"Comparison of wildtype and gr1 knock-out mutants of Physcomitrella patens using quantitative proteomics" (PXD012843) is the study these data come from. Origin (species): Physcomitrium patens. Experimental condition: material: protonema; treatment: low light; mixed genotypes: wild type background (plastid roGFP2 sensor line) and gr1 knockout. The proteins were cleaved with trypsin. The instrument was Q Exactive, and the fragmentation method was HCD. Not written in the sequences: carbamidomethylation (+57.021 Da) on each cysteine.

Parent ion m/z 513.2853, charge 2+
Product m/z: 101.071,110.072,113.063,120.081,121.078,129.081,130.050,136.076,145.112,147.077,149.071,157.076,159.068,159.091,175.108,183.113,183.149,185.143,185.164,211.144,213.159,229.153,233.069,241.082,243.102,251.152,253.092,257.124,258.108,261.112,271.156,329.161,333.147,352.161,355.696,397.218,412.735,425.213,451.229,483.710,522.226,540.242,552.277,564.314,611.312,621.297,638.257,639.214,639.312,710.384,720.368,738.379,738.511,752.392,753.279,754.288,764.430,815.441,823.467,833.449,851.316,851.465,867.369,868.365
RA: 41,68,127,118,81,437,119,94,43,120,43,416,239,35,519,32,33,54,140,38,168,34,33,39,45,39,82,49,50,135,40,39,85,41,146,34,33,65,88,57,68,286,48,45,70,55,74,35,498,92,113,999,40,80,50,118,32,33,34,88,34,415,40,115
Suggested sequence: SSIHDVVLVG
Posterior probability: 99%
PTMs: none; Molecular formula: C45H76N12O15; Theoretical neutral mass: 1024.5553 Da; Explained intensity: 54%; Cleavages seen: 5 of 9; Specificity: one end was not made by the enzyme
Peak assignments: 110.072 (imm H), 147.077 (a2), 175.108 (y2), 185.164 (int(VL-CO)), 213.159 (int(VL)), 251.152 (int(IH)), 253.092 (int(HD)), 352.161 (int(HDV)), 397.218 (a4), 425.213 (b4), 451.229 (int(HDVV)), 522.226 (b5-H2O), 540.242 (b5), 611.312 (a6), 621.297 (b6-H2O), 639.312 (b6), 710.384 (a7), 720.368 (b7-H2O), 738.379 (b7), 823.467 (a8), 833.449 (b8-H2O), 851.465 (b8)